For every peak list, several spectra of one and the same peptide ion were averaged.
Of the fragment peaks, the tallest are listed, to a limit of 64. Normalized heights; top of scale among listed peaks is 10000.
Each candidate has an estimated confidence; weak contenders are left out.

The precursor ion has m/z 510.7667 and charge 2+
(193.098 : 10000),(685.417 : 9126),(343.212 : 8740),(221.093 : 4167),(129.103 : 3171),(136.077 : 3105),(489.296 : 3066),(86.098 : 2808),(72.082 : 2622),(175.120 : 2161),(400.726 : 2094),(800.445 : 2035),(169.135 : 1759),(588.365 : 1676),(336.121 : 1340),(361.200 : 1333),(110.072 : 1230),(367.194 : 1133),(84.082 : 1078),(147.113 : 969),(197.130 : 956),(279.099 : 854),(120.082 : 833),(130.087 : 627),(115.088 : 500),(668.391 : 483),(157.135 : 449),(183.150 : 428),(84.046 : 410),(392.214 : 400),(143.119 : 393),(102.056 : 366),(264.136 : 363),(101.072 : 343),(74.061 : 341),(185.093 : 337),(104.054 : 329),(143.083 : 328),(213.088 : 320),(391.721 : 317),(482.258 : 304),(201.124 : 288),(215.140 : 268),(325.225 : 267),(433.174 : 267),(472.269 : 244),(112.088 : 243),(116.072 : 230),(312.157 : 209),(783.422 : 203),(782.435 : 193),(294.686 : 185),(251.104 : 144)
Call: GYDPVKWR (0.99)
Mods: none
Elemental formula: C48H69N13O12
Calculated monoisotopic mass: 1019.5189 Da
Order not shown by the fragments: none
Annotated peaks: 175.12: y1+ | 361.20: y2+ | 489.30: y3+ | 588.37: y4+ | 294.69: y4++ | 685.42: y5+ | 343.21: y5++ | 800.45: y6+ | 400.73: y6++ | 482.26: y7++ | 221.09: b2+ | 336.12: b3+ | 433.17: b4+ | 472.27: y3-NH3+ | 668.39: y5-NH3+ | 782.44: y6-H2O+ | 783.42: y6-NH3+ | 391.72: y6-H2O++ | 392.21: y6-NH3++ | 193.10: a2+ | 169.14: int PV-CO | 185.09: int DP-CO | 197.13: int PV | 213.09: int DP | 251.10: int YD-CO | 279.10: int YD | 312.16: int DPV | 325.23: int PVK | 72.08: imm V | 84.08: imm K-NH3 | 112.09: imm R-NH3 | 136.08: imm Y

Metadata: The sample was sourced from Escherichia coli. The peptide ions were fragmented by HCD.